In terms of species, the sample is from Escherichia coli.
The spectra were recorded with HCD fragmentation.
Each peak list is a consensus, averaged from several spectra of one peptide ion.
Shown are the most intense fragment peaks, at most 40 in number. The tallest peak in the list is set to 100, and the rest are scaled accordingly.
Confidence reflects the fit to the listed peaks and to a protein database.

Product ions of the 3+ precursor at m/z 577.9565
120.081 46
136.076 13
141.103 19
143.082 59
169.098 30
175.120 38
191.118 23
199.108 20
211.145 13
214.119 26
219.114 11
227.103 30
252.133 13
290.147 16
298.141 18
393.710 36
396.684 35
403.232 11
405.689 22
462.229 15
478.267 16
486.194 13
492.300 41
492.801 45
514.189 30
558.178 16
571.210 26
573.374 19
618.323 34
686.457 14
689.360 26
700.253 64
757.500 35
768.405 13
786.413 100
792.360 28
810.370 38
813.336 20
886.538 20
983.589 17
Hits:
  AAAFEGE[Carboxy]LIPASQIDR (0.50)
  AAAFE[Carboxy]GELIPASQIDR (0.50)
The site of the modification is ambiguous.
Peak identities (best match): [(786.41, "y7"), (143.08, "b2"), (120.08, "immonium F"), (175.12, "y1"), (393.71, "y7++"), (618.32, "y5"), (689.36, "y6"), (214.12, "b3"), (290.15, "y2"), (768.41, "y7-H2O"), (403.23, "y3")]